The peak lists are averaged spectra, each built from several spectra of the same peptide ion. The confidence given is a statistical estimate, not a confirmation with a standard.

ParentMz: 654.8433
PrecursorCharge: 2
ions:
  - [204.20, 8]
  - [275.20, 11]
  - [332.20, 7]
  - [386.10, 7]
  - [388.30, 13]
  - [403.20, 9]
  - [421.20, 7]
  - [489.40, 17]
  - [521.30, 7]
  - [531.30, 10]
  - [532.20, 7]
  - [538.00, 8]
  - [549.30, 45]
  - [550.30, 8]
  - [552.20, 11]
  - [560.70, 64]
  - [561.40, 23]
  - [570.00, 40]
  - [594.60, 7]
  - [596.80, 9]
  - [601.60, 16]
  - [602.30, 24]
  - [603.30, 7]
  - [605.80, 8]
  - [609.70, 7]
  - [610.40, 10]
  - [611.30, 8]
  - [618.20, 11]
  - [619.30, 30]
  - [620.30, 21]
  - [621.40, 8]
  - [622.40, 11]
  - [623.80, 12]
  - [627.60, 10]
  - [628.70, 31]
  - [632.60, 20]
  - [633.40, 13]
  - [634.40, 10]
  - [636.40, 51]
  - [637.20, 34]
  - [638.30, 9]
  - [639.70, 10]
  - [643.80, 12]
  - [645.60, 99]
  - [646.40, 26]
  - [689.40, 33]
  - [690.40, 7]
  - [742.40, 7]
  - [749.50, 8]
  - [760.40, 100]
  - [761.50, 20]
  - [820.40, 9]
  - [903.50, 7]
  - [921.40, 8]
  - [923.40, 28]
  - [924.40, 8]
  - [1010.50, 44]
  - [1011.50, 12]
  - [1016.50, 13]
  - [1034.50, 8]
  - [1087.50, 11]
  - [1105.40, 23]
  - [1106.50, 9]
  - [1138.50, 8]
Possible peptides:
1) VAQSYAEATLAGK | 99%
Elemental formula: C57H93N15O20
Explained intensity: 53%
Bond coverage: 10 of 12
From protein: Cell wall biosynthesis/cell cycle regulator smi1 (smi1, O14362)
Protein positions: 215-227
Order not shown by the fragments: V1-A2, G12-K13
Fragment matches:
ion	m/z
y2	204.20
y3	275.20
b4	386.10
y4	388.30
y5	489.40
a5	521.30
b5-H2O	531.30
b5	549.30
b5 isotope	550.30
y11++	570.00
b6-H2O	602.30
precursor-H2O++	645.60
y7	689.40
y7 isotope	690.40
y8-H2O	742.40
b7	749.50
y8	760.40
y8 isotope	761.50
b8	820.40
b9-H2O	903.50
b9	921.40
y9	923.40
y9 isotope	924.40
y10	1010.50
y10 isotope	1011.50
b10-H2O	1016.50
b10	1034.50
b11-H2O	1087.50
y11	1138.50

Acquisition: The sample derives from Schizosaccharomyces pombe. Fragment ions were generated by CID. Fragment masses are of low resolution, good to about 0.5 m/z.